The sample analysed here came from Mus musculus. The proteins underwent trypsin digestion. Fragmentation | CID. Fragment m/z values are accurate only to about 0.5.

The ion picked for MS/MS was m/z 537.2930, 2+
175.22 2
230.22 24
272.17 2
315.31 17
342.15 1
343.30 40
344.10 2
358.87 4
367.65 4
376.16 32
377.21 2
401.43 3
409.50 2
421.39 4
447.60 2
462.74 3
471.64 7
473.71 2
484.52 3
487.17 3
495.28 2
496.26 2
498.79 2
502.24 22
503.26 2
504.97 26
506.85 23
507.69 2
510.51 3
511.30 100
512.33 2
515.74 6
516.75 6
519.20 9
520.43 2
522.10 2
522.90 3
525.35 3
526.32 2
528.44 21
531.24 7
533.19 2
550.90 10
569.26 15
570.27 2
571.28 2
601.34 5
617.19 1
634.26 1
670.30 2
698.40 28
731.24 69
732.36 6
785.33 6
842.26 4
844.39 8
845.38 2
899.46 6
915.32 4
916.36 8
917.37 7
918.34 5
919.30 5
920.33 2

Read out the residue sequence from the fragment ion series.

The precursor is at m/z 537.2930, its charge is 2+, and its neutral mass is 1072.571 Da.

The b ladder begins at 1.007 (a proton) and is read from the N-terminus:
b1 343.30: +342.29 = L/I with the terminal +229.16
b3 569.26: +225.96 = a mass that would fit E + P, or L/I + L/I
b4 698.40: +129.14 = E
b5 785.33: +86.93 = S
b6 842.26: +56.93 = G
b7 899.46: +57.20 = G
Spacing between the final b ion and MH+ minus water: 156.11 = R

These singly charged ions give only part of the sequence: (tmt)-L<gap 225.96>ESGGR. L = Leu or Ile.

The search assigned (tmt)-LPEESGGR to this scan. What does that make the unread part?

PE weighs 226.095, for the gap of 225.96.
Calculated mass 1072.572 Da; observed 1072.571 Da.

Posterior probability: 99%
Peak identities:
315.31  a1
343.30  b1
376.16  y4
377.21  y4 isotope
487.17  y5-H2O
528.44  precursor-H2O++
569.26  b3
570.27  b3 isotope
670.30  a4
698.40  b4
731.24  y7
732.36  y7 isotope
785.33  b5
842.26  b6
899.46  b7